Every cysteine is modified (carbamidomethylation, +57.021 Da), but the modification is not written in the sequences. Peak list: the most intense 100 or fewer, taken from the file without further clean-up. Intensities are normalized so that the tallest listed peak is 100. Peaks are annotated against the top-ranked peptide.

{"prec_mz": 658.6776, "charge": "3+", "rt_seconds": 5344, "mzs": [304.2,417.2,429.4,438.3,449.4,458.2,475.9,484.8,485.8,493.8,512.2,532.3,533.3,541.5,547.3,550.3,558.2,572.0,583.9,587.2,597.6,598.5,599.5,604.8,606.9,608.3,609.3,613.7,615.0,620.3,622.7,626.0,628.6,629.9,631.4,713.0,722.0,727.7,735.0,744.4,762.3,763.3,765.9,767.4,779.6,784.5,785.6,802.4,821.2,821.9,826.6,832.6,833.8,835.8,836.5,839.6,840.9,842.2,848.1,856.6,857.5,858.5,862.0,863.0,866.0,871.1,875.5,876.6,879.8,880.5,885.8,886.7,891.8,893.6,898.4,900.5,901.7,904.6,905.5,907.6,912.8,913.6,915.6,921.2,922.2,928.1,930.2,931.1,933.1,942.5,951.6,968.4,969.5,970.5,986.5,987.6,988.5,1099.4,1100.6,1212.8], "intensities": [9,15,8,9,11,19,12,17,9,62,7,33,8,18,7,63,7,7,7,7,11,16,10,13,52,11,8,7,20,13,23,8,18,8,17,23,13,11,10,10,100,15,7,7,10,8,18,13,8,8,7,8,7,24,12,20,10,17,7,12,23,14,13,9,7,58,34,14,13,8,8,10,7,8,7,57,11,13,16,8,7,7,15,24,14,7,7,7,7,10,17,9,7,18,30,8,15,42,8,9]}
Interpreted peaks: 304.2 y2 +ER; 417.2 y3 +I; 532.3 y4 +D; 762.3 y6 +TE; 875.5 y7 +L; 438.3 y7^2; 988.5 y8 +L; 802.4 b8; 458.2 b9^2 +I; 986.5 b10 +A; 493.8 b10^2; 1099.4 b11 +L; 550.3 b11^2; 606.9 b12^2 +L; 722.0 b14^2 +TE; 779.6 b15^2 +D; 835.8 b16^2 +I; 900.5 b17^2 +E; 857.5 y7-H2O; 970.5 y8-H2O; 871.1 y16-H2O^2; 558.2 b6-NH3; 898.4 b9-NH3; 449.4 b9-H2O^2; 713.0 b14-H2O^2; 533.3 y4+i; 763.3 y6+i; 876.6 y7+i; 987.6 b10+i; 1100.6 b11+i
Proposed peptide: NTGNTSVQIALLTEDIER
Certainty: near certain
Modifications: none
Calculated monoisotopic mass: 1973.0065 Da
Precursor mass error: +2.2 ppm
Intensity explained: 51%
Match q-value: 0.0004
Observed mass: 1973.011 Da
Order taken from the database: N1-Q8, T13-E14

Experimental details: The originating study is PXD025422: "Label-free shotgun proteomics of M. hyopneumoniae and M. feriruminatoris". Species in the dataset: Mesomycoplasma hyopneumoniae 232 and Mycoplasma feriruminatoris. Conditions of this sample: strain: 232; material: cells; medium: Hayflick medium without glucose with 0.5% sodium pyruvate; time: 48 h growth. The peptides come from proteins digested with trypsin. Peptides were fragmented with CID and the spectra were recorded on LTQ Orbitrap Velos. Expect fragment mass errors of up to 0.5 m/z.